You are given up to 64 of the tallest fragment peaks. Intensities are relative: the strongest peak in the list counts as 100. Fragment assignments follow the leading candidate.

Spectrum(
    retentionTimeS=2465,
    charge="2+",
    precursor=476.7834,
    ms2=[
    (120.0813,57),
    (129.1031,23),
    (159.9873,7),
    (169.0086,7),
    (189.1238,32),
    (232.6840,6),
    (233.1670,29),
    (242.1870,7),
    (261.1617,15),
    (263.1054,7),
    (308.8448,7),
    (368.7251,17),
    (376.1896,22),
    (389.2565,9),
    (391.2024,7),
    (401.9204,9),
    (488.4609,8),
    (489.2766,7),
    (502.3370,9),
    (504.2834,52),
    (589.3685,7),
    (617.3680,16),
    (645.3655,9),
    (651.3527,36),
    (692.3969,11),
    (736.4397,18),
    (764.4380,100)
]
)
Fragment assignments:
mz,ion
189.12,y2 +LG
692.40,y6
261.16,b2 +FL
389.26,b3 +K
651.35,b5 +FD
764.44,b6 +L
233.17,a2
736.44,a6
242.19,int. LK
263.11,int. FD
376.19,int. FDL
391.20,int. KFD
489.28,int. FDLL
504.28,int. LKFD
120.08,F immonium
Possible sequences:
- FLKFDLLG (prob. 0.98)
Elemental formula: C48H73N9O11 | Calculated monoisotopic mass: 951.5430 Da | Share of listed intensity explained: 77% | Cleavages seen: 4 of 7 | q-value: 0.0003

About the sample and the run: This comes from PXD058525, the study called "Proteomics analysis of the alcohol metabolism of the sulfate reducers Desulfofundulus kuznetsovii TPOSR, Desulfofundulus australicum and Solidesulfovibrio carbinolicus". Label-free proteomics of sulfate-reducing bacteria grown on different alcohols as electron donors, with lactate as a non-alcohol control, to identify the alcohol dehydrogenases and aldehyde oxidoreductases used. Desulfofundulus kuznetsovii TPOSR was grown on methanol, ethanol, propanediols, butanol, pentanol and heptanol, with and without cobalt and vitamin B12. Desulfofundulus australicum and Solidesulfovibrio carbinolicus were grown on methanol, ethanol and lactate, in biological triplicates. Recorded for this sample: material: cells; genotype: wild type; treatment: electron donor: methanol; dose: 20 mM; medium: sulfate basal medium with cobalt and vitamin B12; time: mid-exponential phase. Digestion was done with trypsin. The mass spectrometer used was Orbitrap Exploris 480, with HCD as the fragmentation method.